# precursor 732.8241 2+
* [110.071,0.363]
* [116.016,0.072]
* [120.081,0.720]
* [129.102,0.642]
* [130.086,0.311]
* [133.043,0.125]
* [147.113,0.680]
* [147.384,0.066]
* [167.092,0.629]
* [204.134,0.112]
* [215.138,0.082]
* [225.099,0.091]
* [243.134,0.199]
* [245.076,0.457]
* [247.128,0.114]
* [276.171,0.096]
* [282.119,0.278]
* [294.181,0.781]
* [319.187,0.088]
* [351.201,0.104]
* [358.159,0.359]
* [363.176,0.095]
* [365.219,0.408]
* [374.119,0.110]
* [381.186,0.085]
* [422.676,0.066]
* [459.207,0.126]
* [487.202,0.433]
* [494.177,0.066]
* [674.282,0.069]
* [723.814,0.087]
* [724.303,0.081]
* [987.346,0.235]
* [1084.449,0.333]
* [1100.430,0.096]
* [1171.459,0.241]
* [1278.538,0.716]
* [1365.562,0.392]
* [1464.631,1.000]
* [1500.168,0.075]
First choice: VSH(cam)SEDDC(cam)LAFK 90%
Modified residues: carbamidomethylation on H3 and carbamidomethylation on C8
Calculated mass: 1463.6351 Da
Error: -1.0 ppm
Matched intensity: 75%
Bond coverage: 7 of 11
Order not fixed by the main ion series: S4-C8
Fragment ions: [(147.11, "y1"), (294.18, "y2"), (365.22, "y3"), (1084.45, "y9"), (1278.54, "y10"), (1365.56, "y11"), (381.19, "b3"), (987.35, "b8"), (494.18, "b8^2+"), (1100.43, "b9"), (1171.46, "b10"), (129.10, "y1-18"), (130.09, "y1-17"), (276.17, "y2-18"), (674.28, "y11-18^2+"), (363.18, "b3-18"), (723.81, "precursor-18^2+"), (724.30, "precursor-17^2+"), (1464.63, "precursor"), (245.08, "int(ED)"), (282.12, "int(SH(cam))"), (110.07, "immonium H"), (120.08, "immonium F"), (133.04, "immonium C(cam)")]

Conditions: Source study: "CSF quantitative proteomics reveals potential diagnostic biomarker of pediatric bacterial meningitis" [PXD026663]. The sample material stems from Homo sapiens. Sample conditions: material: cerebrospinal fluid. The sample was digested using trypsin. The measurements were made on Q Exactive. Where isotope peaks gave a fragment's charge, it was converted to its singly charged m/z.